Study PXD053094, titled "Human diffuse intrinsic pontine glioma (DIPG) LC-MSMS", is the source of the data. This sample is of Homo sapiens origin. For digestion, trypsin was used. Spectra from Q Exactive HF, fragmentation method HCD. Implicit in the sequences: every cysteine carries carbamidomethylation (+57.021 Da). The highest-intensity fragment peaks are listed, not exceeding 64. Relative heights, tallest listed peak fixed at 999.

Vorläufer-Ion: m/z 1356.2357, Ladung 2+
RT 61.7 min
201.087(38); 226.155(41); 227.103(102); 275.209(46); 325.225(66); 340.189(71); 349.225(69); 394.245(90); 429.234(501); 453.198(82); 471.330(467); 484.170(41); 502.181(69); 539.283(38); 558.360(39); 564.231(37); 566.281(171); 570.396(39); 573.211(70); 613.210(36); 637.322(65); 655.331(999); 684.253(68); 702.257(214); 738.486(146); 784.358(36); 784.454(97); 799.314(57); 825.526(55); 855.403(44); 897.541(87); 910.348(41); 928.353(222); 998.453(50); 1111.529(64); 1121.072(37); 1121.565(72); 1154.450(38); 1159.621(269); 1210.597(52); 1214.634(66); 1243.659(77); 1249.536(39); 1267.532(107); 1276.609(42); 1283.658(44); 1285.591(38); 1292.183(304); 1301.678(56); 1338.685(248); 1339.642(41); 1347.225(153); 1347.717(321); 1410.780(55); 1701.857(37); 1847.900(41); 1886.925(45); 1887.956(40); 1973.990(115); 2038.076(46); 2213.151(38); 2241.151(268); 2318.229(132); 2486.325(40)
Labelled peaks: 226.155 is b2; 275.209 is y2; 325.225 is int. PVK; 394.245 is b4; 471.330 is y4; 570.396 is y5; 738.486 is y7; 825.526 is y8; 1121.072 is b22++; 1121.565 is b22++ M+1; 1159.621 is y22++; 1210.597 is b24-NH3++; 1214.634 is b12; 1243.659 is y24++; 1283.658 is b13-H2O; 1292.183 is y25++; 1301.678 is b13; 1347.225 is p-H2O++; 1347.717 is p-NH3++; 1410.780 is y13; 1886.925 is b18; 1973.990 is b19; 2213.151 is a22; 2241.151 is b22; 2318.229 is y22; 2486.325 is y24
ID: KPPAPPSPVQSQSPSTNWSPAVPVKK
Confidence: probable, 90%
Not ruled out: none close
Monoisotopic mass: 2710.4442 Da; Precursor error: +4.6 ppm; Bonds covered: 10 of 25; Organism: Homo sapiens; Observed mass: 2710.457 Da; Order not fixed by the main ion series: P3-A4, P5-Q12, P14-W18, P20-A21, P23-V24